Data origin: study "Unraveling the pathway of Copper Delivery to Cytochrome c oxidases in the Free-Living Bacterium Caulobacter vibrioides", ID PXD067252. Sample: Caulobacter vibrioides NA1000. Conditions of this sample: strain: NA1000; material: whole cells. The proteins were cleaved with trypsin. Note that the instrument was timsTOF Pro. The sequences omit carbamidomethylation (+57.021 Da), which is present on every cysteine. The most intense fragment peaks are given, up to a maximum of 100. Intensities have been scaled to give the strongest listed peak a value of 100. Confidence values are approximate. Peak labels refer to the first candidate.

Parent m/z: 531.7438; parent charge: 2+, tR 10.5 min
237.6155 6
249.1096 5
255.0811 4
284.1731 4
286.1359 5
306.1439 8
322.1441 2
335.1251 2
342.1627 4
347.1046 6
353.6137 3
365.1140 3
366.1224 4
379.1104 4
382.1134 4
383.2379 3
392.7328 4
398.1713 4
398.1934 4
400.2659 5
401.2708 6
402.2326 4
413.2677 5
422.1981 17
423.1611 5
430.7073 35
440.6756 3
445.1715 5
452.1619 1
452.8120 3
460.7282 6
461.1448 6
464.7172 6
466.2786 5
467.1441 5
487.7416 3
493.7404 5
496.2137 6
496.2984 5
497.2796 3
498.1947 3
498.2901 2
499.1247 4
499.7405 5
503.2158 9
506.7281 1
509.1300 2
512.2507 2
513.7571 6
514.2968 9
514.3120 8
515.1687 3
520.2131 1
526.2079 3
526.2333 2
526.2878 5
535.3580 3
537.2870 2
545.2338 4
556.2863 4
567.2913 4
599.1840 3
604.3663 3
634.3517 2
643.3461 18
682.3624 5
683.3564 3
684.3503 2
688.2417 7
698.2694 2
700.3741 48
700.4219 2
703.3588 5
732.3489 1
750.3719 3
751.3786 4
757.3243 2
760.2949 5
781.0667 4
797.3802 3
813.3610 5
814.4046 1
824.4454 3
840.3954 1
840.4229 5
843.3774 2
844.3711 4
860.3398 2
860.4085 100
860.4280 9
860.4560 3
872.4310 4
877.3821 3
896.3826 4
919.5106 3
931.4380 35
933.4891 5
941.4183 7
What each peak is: [(400.2659, "y3"), (514.3120, "y4"), (643.3461, "y5"), (700.3741, "y6"), (860.4085, "y7"), (430.7073, "y7^2"), (931.4380, "y8"), (383.2379, "y3-17"), (496.2984, "y4-18"), (497.2796, "y4-17"), (682.3624, "y6-18"), (683.3564, "y6-17"), (843.3774, "y7-17"), (422.1981, "y7-17^2"), (335.1251, "a3"), (347.1046, "int CGE"), (461.1448, "int CGEN")]
Proposed sequence: MACGENPKR
Chance of being right: 99%
Modified residues: only the fixed ones
Intensity explained: 49%
Bonds covered: 6 of 8
Protein: Imidazolonepropionase related amidohydrolase (CCNA_02050, A0A0H3C824)
Position in protein: 221-229
Organism: Caulobacter vibrioides
Neutral mass: 1061.473 Da
Residues whose order the peaks leave open: P7-R9